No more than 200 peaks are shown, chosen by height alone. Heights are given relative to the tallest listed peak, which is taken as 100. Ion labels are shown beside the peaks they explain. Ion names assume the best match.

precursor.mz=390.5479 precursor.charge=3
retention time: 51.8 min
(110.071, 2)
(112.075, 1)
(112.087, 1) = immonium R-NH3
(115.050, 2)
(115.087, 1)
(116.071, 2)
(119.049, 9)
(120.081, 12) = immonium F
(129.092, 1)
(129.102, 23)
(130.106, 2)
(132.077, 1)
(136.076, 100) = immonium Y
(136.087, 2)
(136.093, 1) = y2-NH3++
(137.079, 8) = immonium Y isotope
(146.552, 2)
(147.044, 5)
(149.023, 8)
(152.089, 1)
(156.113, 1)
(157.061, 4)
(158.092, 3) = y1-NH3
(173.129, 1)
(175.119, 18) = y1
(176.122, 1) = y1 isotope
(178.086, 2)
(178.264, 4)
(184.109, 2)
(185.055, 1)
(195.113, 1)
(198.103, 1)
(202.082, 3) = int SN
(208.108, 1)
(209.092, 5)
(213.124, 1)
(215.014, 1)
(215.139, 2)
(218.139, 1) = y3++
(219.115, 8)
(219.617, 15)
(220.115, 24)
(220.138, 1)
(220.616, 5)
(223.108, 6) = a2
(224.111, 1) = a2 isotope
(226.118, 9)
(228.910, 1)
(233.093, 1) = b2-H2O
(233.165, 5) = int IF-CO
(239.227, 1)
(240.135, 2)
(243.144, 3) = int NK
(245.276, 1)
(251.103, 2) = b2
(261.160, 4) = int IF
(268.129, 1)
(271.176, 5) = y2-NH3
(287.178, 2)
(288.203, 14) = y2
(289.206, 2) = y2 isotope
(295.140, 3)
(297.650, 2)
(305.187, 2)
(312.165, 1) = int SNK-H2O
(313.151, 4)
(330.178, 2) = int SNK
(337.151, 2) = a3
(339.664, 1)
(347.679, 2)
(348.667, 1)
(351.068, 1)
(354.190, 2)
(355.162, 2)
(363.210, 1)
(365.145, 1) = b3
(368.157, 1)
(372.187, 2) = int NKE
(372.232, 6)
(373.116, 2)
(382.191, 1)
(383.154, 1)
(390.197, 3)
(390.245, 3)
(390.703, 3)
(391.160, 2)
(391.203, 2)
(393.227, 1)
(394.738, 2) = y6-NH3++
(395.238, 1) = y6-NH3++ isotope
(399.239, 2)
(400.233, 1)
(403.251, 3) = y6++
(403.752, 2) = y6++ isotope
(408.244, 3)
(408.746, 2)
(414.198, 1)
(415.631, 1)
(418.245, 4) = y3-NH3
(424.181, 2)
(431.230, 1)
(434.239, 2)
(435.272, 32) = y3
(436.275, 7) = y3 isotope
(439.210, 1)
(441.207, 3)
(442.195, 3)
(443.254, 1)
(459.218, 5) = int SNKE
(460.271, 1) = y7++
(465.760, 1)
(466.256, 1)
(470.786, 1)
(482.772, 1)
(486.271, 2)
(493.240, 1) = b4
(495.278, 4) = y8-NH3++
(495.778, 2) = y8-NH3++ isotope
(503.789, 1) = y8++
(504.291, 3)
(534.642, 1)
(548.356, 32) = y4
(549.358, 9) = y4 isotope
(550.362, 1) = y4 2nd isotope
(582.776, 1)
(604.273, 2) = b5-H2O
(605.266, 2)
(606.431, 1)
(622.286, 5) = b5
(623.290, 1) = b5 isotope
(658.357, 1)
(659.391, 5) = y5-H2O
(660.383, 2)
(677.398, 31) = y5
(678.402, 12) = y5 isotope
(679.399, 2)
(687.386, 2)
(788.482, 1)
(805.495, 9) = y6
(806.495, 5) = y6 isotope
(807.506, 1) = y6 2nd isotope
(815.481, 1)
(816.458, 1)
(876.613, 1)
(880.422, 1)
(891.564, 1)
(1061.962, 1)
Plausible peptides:
1) YSNKEIFLR 99%
Mods: none | Chemical formula: C54H84N14O15 | Theoretical neutral mass: 1168.6241 Da | Matched intensity: 60% | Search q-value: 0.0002 | Precursor neutral mass: 1168.622 Da

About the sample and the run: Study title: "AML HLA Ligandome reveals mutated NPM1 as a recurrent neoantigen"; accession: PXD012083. The sample was prepared from Homo sapiens. Sample details: clinical group: acute myeloid leukemia; extract: HLA-bound peptides (immunoprecipitation). Keep in mind that nobody digested this sample with a protease before measuring it. Frag. method: HCD.